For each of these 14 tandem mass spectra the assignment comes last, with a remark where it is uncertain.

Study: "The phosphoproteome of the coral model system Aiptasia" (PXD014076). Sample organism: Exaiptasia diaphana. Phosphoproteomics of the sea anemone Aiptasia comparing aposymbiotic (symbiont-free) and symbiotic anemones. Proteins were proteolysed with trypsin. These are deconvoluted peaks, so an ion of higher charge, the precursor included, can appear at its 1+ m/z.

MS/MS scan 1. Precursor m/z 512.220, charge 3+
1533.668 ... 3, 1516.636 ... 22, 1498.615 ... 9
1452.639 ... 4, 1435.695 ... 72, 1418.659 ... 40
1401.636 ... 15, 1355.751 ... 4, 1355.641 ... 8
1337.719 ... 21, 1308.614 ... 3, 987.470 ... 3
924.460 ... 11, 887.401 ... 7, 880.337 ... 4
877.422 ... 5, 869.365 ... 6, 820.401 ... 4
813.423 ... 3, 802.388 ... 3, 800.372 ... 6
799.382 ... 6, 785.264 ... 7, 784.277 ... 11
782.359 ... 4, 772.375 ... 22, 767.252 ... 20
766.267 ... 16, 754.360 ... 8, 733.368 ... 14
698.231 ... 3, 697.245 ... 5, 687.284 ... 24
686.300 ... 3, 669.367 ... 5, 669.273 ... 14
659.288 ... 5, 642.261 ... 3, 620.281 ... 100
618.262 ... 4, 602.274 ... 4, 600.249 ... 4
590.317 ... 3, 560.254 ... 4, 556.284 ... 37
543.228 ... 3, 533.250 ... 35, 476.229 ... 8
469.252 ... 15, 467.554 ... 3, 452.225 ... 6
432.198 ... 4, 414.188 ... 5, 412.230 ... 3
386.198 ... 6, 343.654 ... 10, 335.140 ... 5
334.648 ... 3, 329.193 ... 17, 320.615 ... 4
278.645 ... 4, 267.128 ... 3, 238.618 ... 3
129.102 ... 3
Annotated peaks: 329.19: y3 +GPR, 476.23: y4 +M(+15.99), 238.62: y4++, 533.25: y5 +G, 267.13: y5++, 620.28: y6 +S, 733.37: y7 +I, 820.40: y8 +S, 877.42: y9 +G, 412.23: y4-CH4SO, 469.25: y5-CH4SO, 556.28: y6-CH4SO, 602.27: y6-H2O, 669.37: y7-CH4SO, 802.39: y8-H2O, 813.42: y9-CH4SO, 987.47: y10-H2O, 1308.61: y13-H3PO4, 432.20: b4-H3PO4, 560.25: b5-H3PO4, 320.62: b5-H2O++, 697.25: b6-H2O, 698.23: b6-NH3, 784.28: b7-H2O, 785.26: b7-NH3
Putative IDs:
  QPS(+79.97)HQGSISGM(+15.99)GPR (99%)

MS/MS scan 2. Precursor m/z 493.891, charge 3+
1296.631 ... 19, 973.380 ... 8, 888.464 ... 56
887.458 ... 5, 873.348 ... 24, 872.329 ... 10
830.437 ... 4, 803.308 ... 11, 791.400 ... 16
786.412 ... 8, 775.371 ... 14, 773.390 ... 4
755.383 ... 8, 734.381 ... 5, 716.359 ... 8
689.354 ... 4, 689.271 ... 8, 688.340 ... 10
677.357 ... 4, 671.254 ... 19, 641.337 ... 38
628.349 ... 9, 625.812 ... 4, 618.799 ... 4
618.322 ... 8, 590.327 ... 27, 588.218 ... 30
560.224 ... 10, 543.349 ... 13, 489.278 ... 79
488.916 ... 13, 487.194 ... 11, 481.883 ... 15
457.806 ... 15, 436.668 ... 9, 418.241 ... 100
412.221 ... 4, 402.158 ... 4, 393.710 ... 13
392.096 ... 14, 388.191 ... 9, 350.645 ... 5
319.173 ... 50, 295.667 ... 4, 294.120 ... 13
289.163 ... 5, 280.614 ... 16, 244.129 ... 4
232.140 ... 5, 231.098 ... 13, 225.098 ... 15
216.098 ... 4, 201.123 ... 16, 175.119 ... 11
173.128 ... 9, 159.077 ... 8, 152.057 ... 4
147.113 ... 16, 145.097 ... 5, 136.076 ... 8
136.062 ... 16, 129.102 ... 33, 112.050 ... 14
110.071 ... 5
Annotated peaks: 175.12: y1 +R, 232.14: y2 +G, 319.17: y3 +S, 418.24: y4 +V, 489.28: y5 +A, 590.33: y6 +T, 295.67: y6++, 677.36: y7 +S, 734.38: y8 +G, 791.40: y9 +G, 225.10: b2 +SH, 392.10: b3 +S(+79.97), 588.22: b5 +PV, 689.27: b6 +T, 803.31: b8 +GG, 402.16: b8++, 773.39: y9-H2O, 294.12: b3-H3PO4, 671.25: b6-H2O, 872.33: b9-H2O, 436.67: b9-H2O++, 973.38: b10-H2O, 487.19: b10-H2O++, 560.22: a5, 159.08: TG internal, 173.13: VT-CO internal, 201.12: VT internal, 216.10: TGG internal, 244.13: VSG internal, 412.22: PVTGG internal, 110.07: imm H
Putative IDs:
  SHS(+79.97)PVTGGSTAVSGR (98%)

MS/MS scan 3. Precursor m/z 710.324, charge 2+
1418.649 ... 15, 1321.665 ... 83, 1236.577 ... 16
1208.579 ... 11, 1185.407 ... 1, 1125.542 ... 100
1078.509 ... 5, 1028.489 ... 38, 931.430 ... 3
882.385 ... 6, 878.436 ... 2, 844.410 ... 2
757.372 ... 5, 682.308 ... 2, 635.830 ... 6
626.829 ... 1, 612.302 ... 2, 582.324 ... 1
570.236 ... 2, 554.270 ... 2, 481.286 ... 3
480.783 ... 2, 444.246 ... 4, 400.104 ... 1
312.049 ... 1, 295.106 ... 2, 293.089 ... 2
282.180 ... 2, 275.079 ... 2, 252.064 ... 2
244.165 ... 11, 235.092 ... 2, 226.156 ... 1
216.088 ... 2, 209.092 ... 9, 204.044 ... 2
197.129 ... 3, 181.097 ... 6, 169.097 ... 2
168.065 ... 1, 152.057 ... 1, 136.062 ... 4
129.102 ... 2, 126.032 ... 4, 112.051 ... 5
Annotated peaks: 244.17: y2 +PK, 444.25: y4 +AE, 757.37: y7 +PTD, 844.41: y8 +S, 931.43: y9 +S, 1028.49: y10 +P, 1125.54: y11 +P, 295.11: b2 +IT(+79.97), 129.10: y1-H2O, 226.16: y2-H2O, 554.27: y11-H2O++, 1208.58: y12-H3PO4, 197.13: b2-H3PO4, 1078.51: b11-H3PO4
Putative IDs:
  IT(+79.97)PPSSPTDAEPK (99%)

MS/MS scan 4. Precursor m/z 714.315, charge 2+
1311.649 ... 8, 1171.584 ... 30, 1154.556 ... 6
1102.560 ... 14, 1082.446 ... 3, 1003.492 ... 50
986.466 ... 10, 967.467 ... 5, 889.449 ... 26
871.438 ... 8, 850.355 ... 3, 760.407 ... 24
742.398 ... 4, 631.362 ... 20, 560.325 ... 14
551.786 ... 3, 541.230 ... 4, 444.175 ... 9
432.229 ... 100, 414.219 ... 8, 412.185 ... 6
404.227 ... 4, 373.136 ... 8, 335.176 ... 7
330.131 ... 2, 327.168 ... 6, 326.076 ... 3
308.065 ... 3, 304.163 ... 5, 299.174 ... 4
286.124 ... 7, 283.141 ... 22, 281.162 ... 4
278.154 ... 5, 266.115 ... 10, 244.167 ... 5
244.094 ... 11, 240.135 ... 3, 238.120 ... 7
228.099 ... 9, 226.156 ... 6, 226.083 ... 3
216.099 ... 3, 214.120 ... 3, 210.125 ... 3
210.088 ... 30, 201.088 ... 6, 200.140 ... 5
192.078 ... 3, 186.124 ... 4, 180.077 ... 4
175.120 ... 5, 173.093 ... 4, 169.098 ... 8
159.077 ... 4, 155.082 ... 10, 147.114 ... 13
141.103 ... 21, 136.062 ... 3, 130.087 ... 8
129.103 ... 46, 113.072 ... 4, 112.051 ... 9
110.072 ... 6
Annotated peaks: 147.11: y1 +K, 278.15: y2 +M, 335.18: y3 +G, 432.23: y4 +P, 560.33: y5 +K, 631.36: y6 +A, 760.41: y7 +E, 889.45: y8 +E, 1003.49: y9 +N, 1102.56: y10 +V, 551.79: y10++, 159.08: b2 +AS, 326.08: b3 +S(+79.97), 129.10: y1-H2O, 130.09: y1-NH3, 414.22: y4-H2O, 742.40: y7-H2O, 871.44: y8-H2O, 986.47: y9-NH3, 1171.58: y11-H3PO4, 228.10: b3-H3PO4, 308.07: b3-H2O, 327.17: b4-H3PO4, 155.08: PG internal, 173.09: EA-CO internal, 186.12: VN-CO internal, 200.14: AK internal, 201.09: EA internal, 214.12: VN internal, 216.10: NE-CO internal, 226.08: NE-H2O internal, 226.16: KP internal, 244.09: NE internal, 286.12: PGM internal, 330.13: EEA internal, 373.14: NEE internal, 444.18: NEEA internal
Putative IDs:
  ASS(+79.97)VNEEAKPGMK (95%)

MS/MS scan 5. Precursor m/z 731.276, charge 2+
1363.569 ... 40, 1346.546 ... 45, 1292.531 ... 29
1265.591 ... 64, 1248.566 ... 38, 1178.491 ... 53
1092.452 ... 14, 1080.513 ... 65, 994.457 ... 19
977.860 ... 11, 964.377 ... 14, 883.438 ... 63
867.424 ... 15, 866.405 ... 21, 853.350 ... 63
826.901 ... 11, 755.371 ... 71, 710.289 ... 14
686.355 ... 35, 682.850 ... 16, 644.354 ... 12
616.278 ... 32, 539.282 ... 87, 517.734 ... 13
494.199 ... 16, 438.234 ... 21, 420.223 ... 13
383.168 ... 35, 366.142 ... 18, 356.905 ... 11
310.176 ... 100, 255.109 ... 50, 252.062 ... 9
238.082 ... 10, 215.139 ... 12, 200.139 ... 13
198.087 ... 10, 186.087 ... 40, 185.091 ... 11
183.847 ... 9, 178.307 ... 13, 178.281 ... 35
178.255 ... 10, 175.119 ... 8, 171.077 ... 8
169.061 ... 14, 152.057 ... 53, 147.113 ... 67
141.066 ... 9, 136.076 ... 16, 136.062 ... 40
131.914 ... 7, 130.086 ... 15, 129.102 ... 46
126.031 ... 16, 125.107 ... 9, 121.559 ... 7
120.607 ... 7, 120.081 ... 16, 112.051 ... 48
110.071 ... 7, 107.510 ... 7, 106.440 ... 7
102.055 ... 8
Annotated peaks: 147.11: y1 +K, 310.18: y2 +Y, 438.23: y3 +Q, 539.28: y4 +T, 686.36: y5 +F, 853.35: y6 +S(+79.97), 186.09: b2 +AN, 129.10: y1-H2O, 130.09: y1-NH3, 420.22: y3-H2O, 755.37: y6-H3PO4, 883.44: y7-H3PO4, 964.38: y7-NH3, 1178.49: y9-H3PO4, 1292.53: y10-H3PO4, 169.06: b2-NH3, 255.11: b3-H3PO4, 383.17: b4-H3PO4, 120.08: imm F, 136.08: imm Y
Putative IDs:
  ANS(+79.97)QQS(+79.97)FTQYK (99%)

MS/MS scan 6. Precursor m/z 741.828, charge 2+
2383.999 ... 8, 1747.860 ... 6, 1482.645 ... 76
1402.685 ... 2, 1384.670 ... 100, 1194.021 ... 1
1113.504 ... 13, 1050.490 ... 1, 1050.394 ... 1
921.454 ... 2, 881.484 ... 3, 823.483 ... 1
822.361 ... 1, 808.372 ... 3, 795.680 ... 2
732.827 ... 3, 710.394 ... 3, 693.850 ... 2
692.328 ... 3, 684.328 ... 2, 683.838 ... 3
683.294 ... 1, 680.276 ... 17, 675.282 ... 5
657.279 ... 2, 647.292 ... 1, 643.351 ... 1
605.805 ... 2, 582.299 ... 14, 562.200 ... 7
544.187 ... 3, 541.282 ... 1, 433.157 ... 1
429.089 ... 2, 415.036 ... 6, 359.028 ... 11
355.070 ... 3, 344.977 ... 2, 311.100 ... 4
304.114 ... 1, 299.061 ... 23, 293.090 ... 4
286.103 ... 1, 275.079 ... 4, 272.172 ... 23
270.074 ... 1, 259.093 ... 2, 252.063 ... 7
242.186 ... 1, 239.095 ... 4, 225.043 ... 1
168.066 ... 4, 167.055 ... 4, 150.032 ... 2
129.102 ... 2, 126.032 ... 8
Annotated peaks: 272.17: y2 +PR, 680.28: y6, 808.37: y7 +K, 921.45: y8 +L, 1050.49: y9 +E, 304.11: b3 +SSE, 433.16: b4 +E, 562.20: b5 +E, 675.28: b6 +L, 582.30: y6-H3PO4, 710.39: y7-H3PO4, 823.48: y8-H3PO4, 541.28: y10-H3PO4++, 605.81: y11-H3PO4++, 286.10: b3-H2O, 544.19: b5-H2O, 657.28: b6-H2O, 1113.50: b11-H3PO4, 647.29: a6, 732.83: p-H2O++, 1482.65: p
Putative IDs:
  SSEEELKPSGS(+79.97)PR (90%)
  SSEEELKPS(+79.97)GSPR (5%)
The peaks do not settle the modification site.

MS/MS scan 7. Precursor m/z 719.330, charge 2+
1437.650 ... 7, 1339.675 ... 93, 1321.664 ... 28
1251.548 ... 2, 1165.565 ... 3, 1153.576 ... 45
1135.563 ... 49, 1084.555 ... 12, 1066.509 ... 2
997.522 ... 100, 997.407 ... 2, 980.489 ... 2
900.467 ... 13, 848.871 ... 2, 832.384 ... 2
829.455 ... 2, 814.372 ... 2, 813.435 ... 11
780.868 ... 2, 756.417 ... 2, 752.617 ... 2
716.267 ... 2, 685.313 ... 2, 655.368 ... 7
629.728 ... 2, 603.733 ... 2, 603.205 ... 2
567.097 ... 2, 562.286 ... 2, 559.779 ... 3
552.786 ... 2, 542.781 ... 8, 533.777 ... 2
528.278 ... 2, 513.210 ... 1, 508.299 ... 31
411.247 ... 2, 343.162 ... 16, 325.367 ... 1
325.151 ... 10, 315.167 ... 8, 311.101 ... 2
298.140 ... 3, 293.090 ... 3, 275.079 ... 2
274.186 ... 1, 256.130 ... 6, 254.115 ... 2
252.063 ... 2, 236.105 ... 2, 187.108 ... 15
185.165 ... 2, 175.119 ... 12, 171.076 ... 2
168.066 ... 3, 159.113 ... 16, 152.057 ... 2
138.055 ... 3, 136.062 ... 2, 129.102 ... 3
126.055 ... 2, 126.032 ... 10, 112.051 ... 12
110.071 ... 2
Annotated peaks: 175.12: y1 +R, 274.19: y2 +V, 411.25: y3 +H, 508.30: y4 +P, 655.37: y5 +F, 756.42: y6 +T, 813.44: y7 +G, 900.47: y8 +S, 997.52: y9 +P, 1084.56: y10 +S, 542.78: y10++, 1251.55: y11 +S(+79.97), 187.11: b2 +SV, 980.49: y9-NH3, 533.78: y10-H2O++, 1153.58: y11-H3PO4, 256.13: b3-H3PO4, 343.16: b4-H3PO4, 685.31: b8-H3PO4, 832.38: b9-H3PO4, 1165.57: b12-H3PO4, 159.11: a2, 1437.65: p, 110.07: imm H
Putative IDs:
  SVS(+79.97)SPSGTFPHVR (98%)

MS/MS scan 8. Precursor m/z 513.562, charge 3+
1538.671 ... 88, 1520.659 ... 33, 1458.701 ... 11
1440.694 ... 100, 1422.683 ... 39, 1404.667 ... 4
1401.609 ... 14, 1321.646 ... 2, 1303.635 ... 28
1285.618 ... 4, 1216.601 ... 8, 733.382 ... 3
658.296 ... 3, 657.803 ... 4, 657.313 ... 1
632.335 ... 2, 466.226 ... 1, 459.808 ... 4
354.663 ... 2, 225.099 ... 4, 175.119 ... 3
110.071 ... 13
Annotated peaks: 175.12: y1 +R, 632.34: y6, 733.38: y7 +T, 1401.61: y13, 225.10: b2 +HS, 1216.60: y12-H3PO4, 1303.64: y13-H3PO4, 354.66: b7-H3PO4++, 1538.67: p, 110.07: imm H
Putative IDs:
  HSS(+79.97)NRGSTGSEIAR (50%)
  HSSNRGS(+79.97)TGSEIAR (40%)
The peaks do not settle the modification site.

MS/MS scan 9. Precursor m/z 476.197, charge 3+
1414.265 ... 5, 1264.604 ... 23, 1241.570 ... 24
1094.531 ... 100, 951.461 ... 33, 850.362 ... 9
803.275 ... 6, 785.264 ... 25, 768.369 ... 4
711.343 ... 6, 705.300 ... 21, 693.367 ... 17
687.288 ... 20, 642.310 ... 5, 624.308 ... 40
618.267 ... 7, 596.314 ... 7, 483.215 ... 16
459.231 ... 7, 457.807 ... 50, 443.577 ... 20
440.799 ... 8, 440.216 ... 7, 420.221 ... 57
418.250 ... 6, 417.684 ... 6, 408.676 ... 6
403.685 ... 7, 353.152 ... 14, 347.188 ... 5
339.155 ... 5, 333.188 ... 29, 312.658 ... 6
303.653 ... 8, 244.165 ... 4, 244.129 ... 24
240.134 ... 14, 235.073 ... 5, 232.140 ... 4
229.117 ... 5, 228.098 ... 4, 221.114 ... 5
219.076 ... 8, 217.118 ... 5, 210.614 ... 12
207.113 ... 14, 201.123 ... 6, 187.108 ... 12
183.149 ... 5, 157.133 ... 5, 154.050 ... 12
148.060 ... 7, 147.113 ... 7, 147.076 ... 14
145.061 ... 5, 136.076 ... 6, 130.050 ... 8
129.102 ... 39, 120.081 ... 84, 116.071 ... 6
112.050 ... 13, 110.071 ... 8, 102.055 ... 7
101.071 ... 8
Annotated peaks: 232.14: y2 +GR, 333.19: y3 +T, 420.22: y4 +S, 210.61: y4++, 624.31: y6 +FG, 312.66: y6++, 711.34: y7 +S, 768.37: y8 +G, 235.07: b2 +SM(+15.99), 803.28: b7, 459.23: y5-H2O, 303.65: y6-H2O++, 1094.53: y11-H3PO4, 1241.57: y12-H3PO4, 618.27: b6-H3PO4, 705.30: b7-H3PO4, 785.26: b7-H2O, 353.15: b7-H3PO4++, 145.06: GS internal, 120.08: imm F
Putative IDs:
  SM(+15.99)S(+79.97)RTGSFGSTGR (75%)
  SM(+15.99)SRT(+79.97)GSFGSTGR (15%)
  S(+79.97)M(+15.99)SRTGSFGSTGR (10%)
The peaks do not settle the modification site.

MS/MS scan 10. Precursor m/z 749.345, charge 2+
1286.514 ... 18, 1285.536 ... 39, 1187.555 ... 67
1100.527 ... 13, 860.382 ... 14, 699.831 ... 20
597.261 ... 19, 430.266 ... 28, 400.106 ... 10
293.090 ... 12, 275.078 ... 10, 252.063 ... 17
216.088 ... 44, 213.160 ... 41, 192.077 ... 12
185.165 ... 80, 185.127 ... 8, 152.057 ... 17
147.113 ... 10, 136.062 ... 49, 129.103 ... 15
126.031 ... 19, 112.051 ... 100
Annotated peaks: 147.11: y1 +K, 430.27: y4 +PSV, 597.26: y5 +S(+79.97), 1285.54: y12, 213.16: b2 +VI, 129.10: y1-H2O, 1100.53: y11-H3PO4, 1187.56: y12-H3PO4, 185.17: a2
Putative IDs:
  VISSGDDNIS(+79.97)PSVK (85%)

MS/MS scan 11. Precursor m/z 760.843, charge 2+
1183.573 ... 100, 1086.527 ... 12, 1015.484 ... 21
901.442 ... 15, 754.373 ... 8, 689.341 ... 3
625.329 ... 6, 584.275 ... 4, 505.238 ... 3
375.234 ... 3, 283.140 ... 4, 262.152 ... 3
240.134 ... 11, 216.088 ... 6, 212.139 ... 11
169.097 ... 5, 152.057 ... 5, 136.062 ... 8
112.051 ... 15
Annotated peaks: 262.15: y2 +SR, 375.23: y3 +I, 625.33: y5 +SY, 754.37: y6 +E, 901.44: y7 +F, 1015.48: y8 +N, 1086.53: y9 +A, 1183.57: y10 +P, 240.13: b3-H3PO4, 169.10: PA internal, 283.14: PAN internal
Putative IDs:
  GS(+79.97)LPANFESYISR (99%)

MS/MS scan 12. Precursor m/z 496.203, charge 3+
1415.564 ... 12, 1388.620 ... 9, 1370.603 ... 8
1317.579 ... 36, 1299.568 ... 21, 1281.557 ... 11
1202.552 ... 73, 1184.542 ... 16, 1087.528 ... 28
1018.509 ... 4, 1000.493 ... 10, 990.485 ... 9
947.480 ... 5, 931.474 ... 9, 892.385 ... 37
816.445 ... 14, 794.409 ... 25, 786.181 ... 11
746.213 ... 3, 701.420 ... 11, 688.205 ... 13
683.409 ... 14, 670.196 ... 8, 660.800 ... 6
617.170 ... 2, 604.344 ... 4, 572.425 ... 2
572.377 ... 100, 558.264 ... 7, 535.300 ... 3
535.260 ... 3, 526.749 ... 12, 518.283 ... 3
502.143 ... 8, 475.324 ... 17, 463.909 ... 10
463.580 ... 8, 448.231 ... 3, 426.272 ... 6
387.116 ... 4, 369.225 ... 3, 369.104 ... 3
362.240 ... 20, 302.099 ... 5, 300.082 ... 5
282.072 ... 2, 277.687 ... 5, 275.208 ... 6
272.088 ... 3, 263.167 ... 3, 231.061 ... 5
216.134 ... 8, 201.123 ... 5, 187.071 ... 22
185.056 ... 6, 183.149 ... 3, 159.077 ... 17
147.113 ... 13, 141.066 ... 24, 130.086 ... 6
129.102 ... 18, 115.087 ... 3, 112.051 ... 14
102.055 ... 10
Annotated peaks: 147.11: y1 +K, 275.21: y2 +K, 362.24: y3 +S, 475.32: y4 +L, 572.38: y5 +P, 701.42: y6 +E, 816.45: y7 +D, 931.47: y8 +D, 1018.51: y9 +S, 1415.56: y12 +DDS(+79.97), 187.07: b2 +AD, 302.10: b3 +D, 786.18: b7, 129.10: y1-H2O, 130.09: y1-NH3, 277.69: y5-H2O++, 683.41: y6-H2O, 1000.49: y9-H2O, 1087.53: y10-H3PO4, 1202.55: y11-H3PO4, 1317.58: y12-H3PO4, 688.21: b7-H3PO4, 159.08: a2, 201.12: LS internal, 216.13: SK internal, 231.06: DD internal, 426.27: PLSK internal, 102.06: imm E
Putative IDs:
  ADDS(+79.97)SDDEPLSKK (85%)
  ADDSS(+79.97)DDEPLSKK (15%)
The peaks do not settle the modification site.

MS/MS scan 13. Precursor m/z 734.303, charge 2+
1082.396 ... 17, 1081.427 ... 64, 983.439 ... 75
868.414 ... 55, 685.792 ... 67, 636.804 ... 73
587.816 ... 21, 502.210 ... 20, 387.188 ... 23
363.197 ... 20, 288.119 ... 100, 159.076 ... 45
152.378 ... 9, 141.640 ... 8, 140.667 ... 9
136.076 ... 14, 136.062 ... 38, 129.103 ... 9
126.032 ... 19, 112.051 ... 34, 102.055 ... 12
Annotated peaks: 363.20: y3 +TSR, 1081.43: y9, 159.08: b2 +TG, 288.12: b3 +E, 387.19: b4 +V, 502.21: b5 +D, 868.41: y8-H3PO4, 983.44: y9-H3PO4, 102.06: imm E
Putative IDs:
  TGEVDTS(+79.97)TSFTSR (50%)
  TGEVDTSTS(+79.97)FTSR (15%)
  TGEVDTST(+79.97)SFTSR (10%)
  TGEVDT(+79.97)STSFTSR (10%)
The peaks do not settle the modification site.

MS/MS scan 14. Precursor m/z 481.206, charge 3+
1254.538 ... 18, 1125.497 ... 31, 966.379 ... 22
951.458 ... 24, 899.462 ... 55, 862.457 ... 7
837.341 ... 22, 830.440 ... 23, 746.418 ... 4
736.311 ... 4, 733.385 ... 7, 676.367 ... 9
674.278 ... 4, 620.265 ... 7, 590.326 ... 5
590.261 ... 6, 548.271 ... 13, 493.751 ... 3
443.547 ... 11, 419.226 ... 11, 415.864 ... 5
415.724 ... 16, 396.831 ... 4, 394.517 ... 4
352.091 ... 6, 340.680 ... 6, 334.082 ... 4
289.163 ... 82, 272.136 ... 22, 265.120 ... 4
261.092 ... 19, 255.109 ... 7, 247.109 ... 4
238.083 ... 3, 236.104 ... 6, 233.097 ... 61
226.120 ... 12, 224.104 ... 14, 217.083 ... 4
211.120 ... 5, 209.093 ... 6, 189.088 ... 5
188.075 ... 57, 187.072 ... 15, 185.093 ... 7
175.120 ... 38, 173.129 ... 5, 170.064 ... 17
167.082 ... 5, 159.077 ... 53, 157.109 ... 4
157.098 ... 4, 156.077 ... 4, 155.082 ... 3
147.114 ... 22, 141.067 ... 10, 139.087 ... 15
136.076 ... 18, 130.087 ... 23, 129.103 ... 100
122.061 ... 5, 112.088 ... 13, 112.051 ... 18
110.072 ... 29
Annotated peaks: 147.11: y1 +K, 419.23: y4 +TGN, 548.27: y5 +E, 676.37: y6 +K, 733.39: y7 +G, 830.44: y8 +P, 415.72: y8++, 261.09: b2 +ME, 129.10: y1-H2O, 130.09: y1-NH3, 899.46: y9-H3PO4, 493.75: y10-H3PO4++, 233.10: a2, 334.08: PSS(+79.97)-H2O internal, 352.09: PSS(+79.97) internal
Putative IDs:
  MEPSS(+79.97)PGKETGNK (70%)
  MEPS(+79.97)SPGKETGNK (30%)
The peaks do not settle the modification site.